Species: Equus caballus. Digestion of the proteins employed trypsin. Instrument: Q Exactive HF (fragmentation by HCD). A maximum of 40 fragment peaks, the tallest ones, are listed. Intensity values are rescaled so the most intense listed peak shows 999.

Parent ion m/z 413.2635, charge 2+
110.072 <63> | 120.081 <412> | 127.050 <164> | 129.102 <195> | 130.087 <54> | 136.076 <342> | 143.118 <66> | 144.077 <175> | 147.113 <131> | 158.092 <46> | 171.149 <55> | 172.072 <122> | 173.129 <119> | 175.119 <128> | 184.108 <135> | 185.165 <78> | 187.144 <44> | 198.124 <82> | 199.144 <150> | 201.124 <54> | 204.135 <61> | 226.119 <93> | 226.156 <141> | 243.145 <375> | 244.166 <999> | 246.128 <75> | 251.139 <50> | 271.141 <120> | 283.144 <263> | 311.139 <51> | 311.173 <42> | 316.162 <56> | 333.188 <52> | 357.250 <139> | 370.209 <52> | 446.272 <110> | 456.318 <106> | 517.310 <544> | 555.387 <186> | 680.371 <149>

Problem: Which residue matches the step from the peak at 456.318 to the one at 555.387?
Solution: Gap: 99.069 | Match: valine (V) | Residue mass: 99.068

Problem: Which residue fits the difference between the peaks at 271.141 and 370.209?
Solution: The interval measures 99.068 and matches valine (V), residue mass 99.068.

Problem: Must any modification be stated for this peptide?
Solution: Yes, the peptide is modified: carbamidomethylation on the N-terminus.

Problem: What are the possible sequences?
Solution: (+57.02)-NVVVIPK
Est. probability: 90%

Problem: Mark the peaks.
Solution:
ion	m/z
y(1)	147.113
y(2)	244.166
y(3)	357.250
y(4)	456.318
y(5)	555.387
b(1)	172.072
b(2)	271.141
b(3)	370.209
y(1)-H2O	129.102
y(1)-NH3	130.087
y(2)-H2O	226.156
a(1)	144.077
a(2)	243.145

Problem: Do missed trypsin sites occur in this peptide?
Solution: Count: 0.

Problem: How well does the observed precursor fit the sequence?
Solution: Using the theoretical m/z of 413.2633, one obtains an error of +0.6 ppm.

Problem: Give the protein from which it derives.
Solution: Aldo-keto reductase family 1 member B1 (AKR1B1, A0A3Q2HCD2), residues 290 to 296 (not unique: other genes encoding it, 1).

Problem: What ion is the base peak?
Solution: m/z 244.166 is y(2): the last 2 residues (PK), charge 1+.